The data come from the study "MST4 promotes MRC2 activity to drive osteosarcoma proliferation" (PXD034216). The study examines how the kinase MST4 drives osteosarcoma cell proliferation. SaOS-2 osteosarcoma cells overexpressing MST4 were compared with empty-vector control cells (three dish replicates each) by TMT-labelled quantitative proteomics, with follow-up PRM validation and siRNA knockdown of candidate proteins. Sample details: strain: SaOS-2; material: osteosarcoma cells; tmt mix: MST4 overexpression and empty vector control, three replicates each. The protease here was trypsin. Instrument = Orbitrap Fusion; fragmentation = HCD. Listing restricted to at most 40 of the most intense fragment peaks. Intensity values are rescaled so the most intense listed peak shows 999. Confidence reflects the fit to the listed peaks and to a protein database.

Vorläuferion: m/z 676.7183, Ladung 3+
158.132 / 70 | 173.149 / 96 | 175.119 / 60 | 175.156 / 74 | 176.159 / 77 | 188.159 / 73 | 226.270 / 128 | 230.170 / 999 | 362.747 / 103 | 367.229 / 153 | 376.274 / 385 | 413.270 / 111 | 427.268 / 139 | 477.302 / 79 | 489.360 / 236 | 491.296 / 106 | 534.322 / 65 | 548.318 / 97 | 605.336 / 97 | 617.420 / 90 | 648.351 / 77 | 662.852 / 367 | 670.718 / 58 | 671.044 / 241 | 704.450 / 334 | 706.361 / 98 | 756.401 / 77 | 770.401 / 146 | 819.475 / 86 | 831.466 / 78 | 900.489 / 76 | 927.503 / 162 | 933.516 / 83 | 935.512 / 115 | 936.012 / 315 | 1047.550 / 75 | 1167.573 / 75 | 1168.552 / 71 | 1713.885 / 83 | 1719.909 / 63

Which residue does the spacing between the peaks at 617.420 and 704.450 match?
The spacing comes out at 87.030. That corresponds to serine (S), residue mass 87.032.

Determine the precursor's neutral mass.
2027.133 Da, where the mass equals 3 times (m/z − 1.00728).

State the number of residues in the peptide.
11 residues in total.

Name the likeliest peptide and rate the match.
* (+229.16)-HK(+229.16)EQNNDSQLK(+229.16): 0.99

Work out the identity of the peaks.
230.170 = tag ion; 362.747 = b2++; 367.229 = b1; 376.274 = y1; 427.268 = b3++; 489.360 = y2; 491.296 = b4++; 548.318 = b5++; 605.336 = b6++; 617.420 = y3; 662.852 = b7++; 670.718 = parent-H2O+++; 671.044 = parent-NH3+++; 704.450 = y4; 706.361 = b8++; 770.401 = b9++; 819.475 = y5; 831.466 = y10++; 933.516 = y6; 1047.550 = y7

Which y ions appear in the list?
y1, y2, y3, y4, y5, y6, y7 and y10.

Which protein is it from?
Structural maintenance of chromosomes protein 2 (SMC2, O95347), residues 899 to 909.

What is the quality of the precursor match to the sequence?
The m/z calculates to 676.7196, so the error is -1.9 ppm.

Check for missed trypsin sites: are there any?
The enzyme failed to cut after K2, giving a count of 1.